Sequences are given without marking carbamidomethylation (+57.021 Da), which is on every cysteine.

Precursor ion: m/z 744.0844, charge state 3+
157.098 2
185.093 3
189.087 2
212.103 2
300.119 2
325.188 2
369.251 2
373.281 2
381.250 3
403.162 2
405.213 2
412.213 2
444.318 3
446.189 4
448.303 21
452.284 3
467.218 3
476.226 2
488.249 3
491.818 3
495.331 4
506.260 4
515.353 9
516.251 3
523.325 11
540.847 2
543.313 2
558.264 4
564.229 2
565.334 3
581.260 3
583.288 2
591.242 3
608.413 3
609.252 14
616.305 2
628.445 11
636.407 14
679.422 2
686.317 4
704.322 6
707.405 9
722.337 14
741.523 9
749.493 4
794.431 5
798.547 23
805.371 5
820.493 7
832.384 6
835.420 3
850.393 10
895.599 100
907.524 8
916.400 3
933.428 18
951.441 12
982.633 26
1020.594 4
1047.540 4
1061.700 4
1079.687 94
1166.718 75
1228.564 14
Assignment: TSEQYLQTISPSPGLLAALLK (almost certain, 99%)
Molecular formula: C101H168N24O32
Calculated mass: 2229.2256 Da
Precursor error: +2.6 ppm
Explained intensity: 79%
Bond coverage: 16 of 20
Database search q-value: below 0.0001
From protein: Importin-beta N-terminal domain-containing protein (BN1205_063990, V4ZJA7)
Position in protein: 28-48
Order not shown by the fragments: T1-S2, E3-Q4, L19-K21
Labelled peaks: y3 373.281, y4 444.318, y5 515.353, y6 628.445, y7 741.523, y8 798.547, y9 895.599, y9^2 448.303, y10 982.633, y10^2 491.818, y11 1079.687, y12 1166.718, b2 189.087, b4 446.189, b5 609.252, b6 722.337, b7 850.393, b8 951.441, b3-H2O 300.119, b5-H2O 591.242, b6-H2O 704.322, b7-H2O 832.384, b8-H2O 933.428, a5 581.260, internal-SP-CO 157.098, internal-SP 185.093, internal-LLAA 369.251, internal-PGLL 381.250, internal-QYL 405.213, internal-YLQT 506.260, internal-PGLLAA 523.325, internal-PSPGLL 565.334

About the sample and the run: Organisms in this study: Homo sapiens and Toxoplasma gondii RH. Proteins were digested with trypsin. Data acquired on Q Exactive HF.